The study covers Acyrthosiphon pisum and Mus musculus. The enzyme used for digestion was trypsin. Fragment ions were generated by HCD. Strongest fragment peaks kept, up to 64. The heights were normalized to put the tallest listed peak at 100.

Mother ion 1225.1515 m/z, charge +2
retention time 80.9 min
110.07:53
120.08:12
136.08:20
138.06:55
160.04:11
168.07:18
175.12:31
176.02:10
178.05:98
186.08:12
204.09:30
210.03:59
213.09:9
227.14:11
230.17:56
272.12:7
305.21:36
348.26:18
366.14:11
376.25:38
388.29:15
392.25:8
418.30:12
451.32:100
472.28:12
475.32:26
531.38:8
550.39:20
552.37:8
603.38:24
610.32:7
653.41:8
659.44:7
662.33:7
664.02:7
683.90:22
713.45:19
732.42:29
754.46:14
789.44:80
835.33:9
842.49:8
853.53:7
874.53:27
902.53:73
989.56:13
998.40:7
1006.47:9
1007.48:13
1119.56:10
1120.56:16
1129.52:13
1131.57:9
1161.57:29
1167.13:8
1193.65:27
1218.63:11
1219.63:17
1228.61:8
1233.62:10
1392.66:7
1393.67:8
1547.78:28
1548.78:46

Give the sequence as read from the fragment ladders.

For the precursor at m/z 1225.1515 in charge state 2+, the neutral mass is 2448.288 Da.

y ladder, starting at 19.018 for water plus a proton, read from the C-terminus:
y1 451.32: +432.30 = K(+304.21)
y2 550.39: +99.07 = V
y3 713.45: +163.06 = Y
y4 842.49: +129.04 = E
y6 1131.57: +289.08 = maybe C(+57.02) + E; order not shown
y? 1547.78: +416.21 = a gap (residues unknown)
Subtracting the last y ion from MH+: 901.52 = a gap (residues unknown)

We read the b series from the N-terminus, starting from a proton (1.007):
b1 376.25: +375.24 = A with the terminal +304.21
b2 475.32: +99.07 = V
b3 603.38: +128.06 = Q
b4 732.42: +129.04 = E
b5 789.44: +57.02 = G
b6 902.53: +113.09 = L/I

These singly charged ions give only part of the sequence: [TMTpro]-AVQEGL<416.21><289.08>EYVK[TMTpro]. L stands for leucine or isoleucine, which have the same mass.

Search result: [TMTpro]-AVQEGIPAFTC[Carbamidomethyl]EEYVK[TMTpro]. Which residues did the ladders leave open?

416.21: PAFT, 416.206 by calculation
289.08: C[Carbamidomethyl]E, 289.073 by calculation
Its calculated mass is 2448.286 Da, and the precursor gives 2448.288.

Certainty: 0.99
Matched peaks:
  120.08 Imm-F
  136.08 Imm-Y
  305.21 intact tag
  348.26 a1
  376.25 b1
  451.32 y1
  475.32 b2
  550.39 y2
  603.38 b3
  713.45 y3
  732.42 b4
  789.44 b5
  842.49 y4
  874.53 a6
  902.53 b6
  1131.57 y6
  1547.78 y10
  1548.78 y10+i